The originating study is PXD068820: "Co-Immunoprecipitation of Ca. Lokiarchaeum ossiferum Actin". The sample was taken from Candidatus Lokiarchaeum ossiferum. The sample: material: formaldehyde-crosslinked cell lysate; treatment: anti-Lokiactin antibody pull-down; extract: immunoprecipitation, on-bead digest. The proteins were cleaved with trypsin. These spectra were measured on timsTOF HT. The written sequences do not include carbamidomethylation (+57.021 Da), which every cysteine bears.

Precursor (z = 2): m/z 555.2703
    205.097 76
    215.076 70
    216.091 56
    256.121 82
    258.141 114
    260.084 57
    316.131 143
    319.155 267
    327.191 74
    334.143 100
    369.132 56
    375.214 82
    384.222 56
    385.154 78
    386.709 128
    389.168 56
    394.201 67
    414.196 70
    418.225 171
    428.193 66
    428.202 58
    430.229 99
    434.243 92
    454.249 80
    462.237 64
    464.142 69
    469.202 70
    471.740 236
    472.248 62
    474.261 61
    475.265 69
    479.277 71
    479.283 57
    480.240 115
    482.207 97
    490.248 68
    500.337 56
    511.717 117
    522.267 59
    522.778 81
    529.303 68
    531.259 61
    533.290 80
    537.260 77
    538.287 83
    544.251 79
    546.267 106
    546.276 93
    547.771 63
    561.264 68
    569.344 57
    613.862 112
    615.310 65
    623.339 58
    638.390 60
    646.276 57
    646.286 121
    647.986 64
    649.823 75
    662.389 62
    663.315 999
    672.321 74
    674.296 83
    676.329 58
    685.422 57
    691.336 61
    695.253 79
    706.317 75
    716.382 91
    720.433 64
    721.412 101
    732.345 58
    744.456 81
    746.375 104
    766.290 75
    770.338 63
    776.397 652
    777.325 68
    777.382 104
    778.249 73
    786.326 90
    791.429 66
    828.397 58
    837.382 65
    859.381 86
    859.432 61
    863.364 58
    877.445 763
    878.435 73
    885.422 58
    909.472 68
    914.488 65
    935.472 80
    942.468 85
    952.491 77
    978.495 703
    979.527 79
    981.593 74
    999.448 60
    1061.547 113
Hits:
  MTTINMVDGK	99%
Modified residues: none
Elemental formula: C45H80N12O16S2
Precursor error: +0.3 ppm
Intensity explained: 42%
Bonds covered: 7 of 9
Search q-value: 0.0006
Protein match: Potassium-transporting ATPase ATP-binding subunit (NEF87_001576, A0ABY6HPD0)
Location: 475-484
Order not shown by the fragments: D8-K10
Peak annotations:
  319.155 y3 +DGK
  418.225 y4 +V
  663.315 y6 +NM
  776.397 y7 +I
  877.445 y8 +T
  978.495 y9 +T
  334.143 b3 +MTT
  561.264 b5 +IN
  531.259 y5-H2O
  646.286 y6-NH3
  859.432 y8-H2O
  430.229 y8-H2O^2+
  316.131 b3-H2O
  544.251 b5-NH3
  674.296 b6-H2O
  205.097 a2
  546.267 p-H2O^2+